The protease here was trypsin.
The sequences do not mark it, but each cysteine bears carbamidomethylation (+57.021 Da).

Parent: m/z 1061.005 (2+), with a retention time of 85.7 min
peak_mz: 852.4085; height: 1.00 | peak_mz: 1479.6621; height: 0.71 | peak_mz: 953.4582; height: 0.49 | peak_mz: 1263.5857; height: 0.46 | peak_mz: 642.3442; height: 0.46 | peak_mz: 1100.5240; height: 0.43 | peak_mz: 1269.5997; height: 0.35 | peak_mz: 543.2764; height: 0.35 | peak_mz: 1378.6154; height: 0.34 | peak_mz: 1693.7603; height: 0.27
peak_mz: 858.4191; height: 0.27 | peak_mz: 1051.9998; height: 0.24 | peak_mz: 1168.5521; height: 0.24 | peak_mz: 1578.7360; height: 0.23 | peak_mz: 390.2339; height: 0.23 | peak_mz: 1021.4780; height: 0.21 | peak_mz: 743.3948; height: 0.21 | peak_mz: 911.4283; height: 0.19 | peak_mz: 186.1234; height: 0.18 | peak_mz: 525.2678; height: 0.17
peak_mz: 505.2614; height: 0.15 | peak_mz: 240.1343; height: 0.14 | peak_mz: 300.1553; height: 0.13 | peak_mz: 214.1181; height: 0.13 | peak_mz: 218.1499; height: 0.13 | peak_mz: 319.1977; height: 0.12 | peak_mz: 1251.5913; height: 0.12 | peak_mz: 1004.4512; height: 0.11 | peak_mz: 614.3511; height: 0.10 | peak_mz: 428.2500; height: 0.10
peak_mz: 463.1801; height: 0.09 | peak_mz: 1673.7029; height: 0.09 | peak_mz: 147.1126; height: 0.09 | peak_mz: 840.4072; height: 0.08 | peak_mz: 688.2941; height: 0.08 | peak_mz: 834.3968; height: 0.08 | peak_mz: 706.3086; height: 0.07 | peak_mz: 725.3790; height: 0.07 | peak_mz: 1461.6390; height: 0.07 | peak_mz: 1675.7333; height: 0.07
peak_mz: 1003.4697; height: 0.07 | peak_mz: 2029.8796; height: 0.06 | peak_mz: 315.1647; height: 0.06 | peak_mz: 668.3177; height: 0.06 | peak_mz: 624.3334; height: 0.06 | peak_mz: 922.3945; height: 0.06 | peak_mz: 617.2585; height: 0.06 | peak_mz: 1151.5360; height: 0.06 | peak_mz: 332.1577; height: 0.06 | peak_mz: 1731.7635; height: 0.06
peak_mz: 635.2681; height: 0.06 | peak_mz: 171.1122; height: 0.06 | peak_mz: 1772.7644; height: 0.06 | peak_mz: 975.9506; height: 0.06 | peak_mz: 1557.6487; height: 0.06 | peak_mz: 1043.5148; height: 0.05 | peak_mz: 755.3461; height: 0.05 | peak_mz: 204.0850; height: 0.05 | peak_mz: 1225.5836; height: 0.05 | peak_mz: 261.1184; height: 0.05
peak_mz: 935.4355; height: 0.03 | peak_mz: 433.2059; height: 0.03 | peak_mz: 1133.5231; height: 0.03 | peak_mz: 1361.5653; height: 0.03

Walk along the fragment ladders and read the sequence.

Precursor record: m/z 1061.005 | charge 2+ | neutral mass 2119.995 Da.

y series, reading in from the C-terminus, initial value water plus a proton (19.018):
y1 147.1126: +128.0948 = K
y2 218.1499: +71.0373 = A
y3 319.1977: +101.0478 = T
y4 390.2339: +71.0362 = A
y5 505.2614: +115.0275 = D
y6 668.3177: +163.0563 = Y
y8 852.4085: +184.0908 = possibly P + S
y9 953.4582: +101.0497 = T
y10 1100.5240: +147.0658 = F
y11 1263.5857: +163.0617 = Y
y12 1378.6154: +115.0297 = D
y13 1479.6621: +101.0467 = T
y14 1578.7360: +99.0739 = V
y15 1693.7603: +115.0243 = D
Subtract the last y ion from the whole peptide (MH+): 427.24 = a stretch that the mass alone does not identify

b series, read from the N-terminus, beginning at a proton (1.007):
b2 171.1122: +170.1049 = possibly A + V, or G + L/I
b3 300.1553: +129.0431 = E
b4 428.2500: +128.0947 = K
b5 543.2764: +115.0264 = D
b6 642.3442: +99.0678 = V
b7 743.3948: +101.0506 = T
b8 858.4191: +115.0243 = D
b9 1021.4780: +163.0589 = Y
b10 1168.5521: +147.0741 = F
b11 1269.5997: +101.0476 = T
b? 1731.7635: +462.1638 = a stretch that the mass alone does not identify

Reading, N- to C-terminus: [gap 170.1049]EKDVTDYFT[gap 184.0908]YDATAK (unresolved stretches are given as masses).

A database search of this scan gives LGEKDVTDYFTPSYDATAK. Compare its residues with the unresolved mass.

Gap 170.1049 -> LG (170.106)
Gap 184.0908 -> PS (184.085)
Whole peptide: calculated 2119.995 Da, measured 2119.995.

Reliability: very high, 99%
Peak annotations: y1 at 147.1126, y2 at 218.1499, y3 at 319.1977, y4 at 390.2339, y5 at 505.2614, y6 at 668.3177, y8 at 852.4085, y9 at 953.4582, y10 at 1100.5240, y11 at 1263.5857, y12 at 1378.6154, y13 at 1479.6621, y14 at 1578.7360, y15 at 1693.7603, y16++ at 911.4283, y17++ at 975.9506, b2 at 171.1122, b3 at 300.1553, b4 at 428.2500, b5 at 543.2764, b6 at 642.3442, b7 at 743.3948, b8 at 858.4191, b9 at 1021.4780, b10 at 1168.5521, b11 at 1269.5997, b15 at 1731.7635, y8-H2O at 834.3968, y13-H2O at 1461.6390, y15-H2O at 1675.7333, b5-H2O at 525.2678, b6-H2O at 624.3334, b7-H2O at 725.3790, b8-H2O at 840.4072, b9-H2O at 1003.4697, b11-H2O at 1251.5913, a6 at 614.3511, p-H2O++ at 1051.9998, int. GEK at 315.1647, int. FTPS at 433.2059, int. PSYD at 463.1801, int. PSYDAT at 635.2681